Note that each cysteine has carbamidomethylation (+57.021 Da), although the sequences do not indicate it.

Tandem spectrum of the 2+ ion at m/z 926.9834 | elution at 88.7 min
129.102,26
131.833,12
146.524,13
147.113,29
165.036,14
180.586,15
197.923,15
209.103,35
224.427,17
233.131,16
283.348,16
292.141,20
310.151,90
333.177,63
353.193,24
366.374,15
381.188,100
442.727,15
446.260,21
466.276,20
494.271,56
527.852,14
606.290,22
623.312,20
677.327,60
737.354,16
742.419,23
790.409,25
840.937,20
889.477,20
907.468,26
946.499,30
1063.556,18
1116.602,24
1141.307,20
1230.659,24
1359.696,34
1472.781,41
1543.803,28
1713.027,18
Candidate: TAHALENGLGVIACIGEK
How sure: high
Modified residues: only the fixed ones
Elemental formula: C79H133N23O26S
Theoretical neutral mass: 1851.9513 Da
Intensity explained: 80%
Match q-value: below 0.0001
Protein: Triosephosphate isomerase (tpi1b, A0A8P4KHR7)
Protein positions: 112-129
Protein's organism: Dicentrarchus labrax
Observed mass: 1851.952 Da
Order not shown by the fragments: T1-A2, G8-L9, G16-E17
Assigned peaks:
m/z 147.113: y1+
m/z 333.177: y3+
m/z 446.260: y4+
m/z 606.290: y5+
m/z 677.327: y6+
m/z 790.409: y7+
m/z 889.477: y8+
m/z 946.499: y9+
m/z 1116.602: y11+
m/z 1230.659: y12+
m/z 1359.696: y13+
m/z 1472.781: y14+
m/z 1543.803: y15+
m/z 840.937: y16++
m/z 310.151: b3+
m/z 381.188: b4+
m/z 494.271: b5+
m/z 623.312: b6+
m/z 737.354: b7+
m/z 907.468: b9+
m/z 1063.556: b11+
m/z 129.102: y1-H2O+
m/z 292.141: b3-H2O+
m/z 353.193: a4+
m/z 466.276: a5+
m/z 209.103: int. AH

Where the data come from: Sample species: Dicentrarchus labrax. Conditions of this sample: material: liver; time: 85 days of feeding. Cleaved with trypsin. The mass spectrometer used for acquisition was Q Exactive.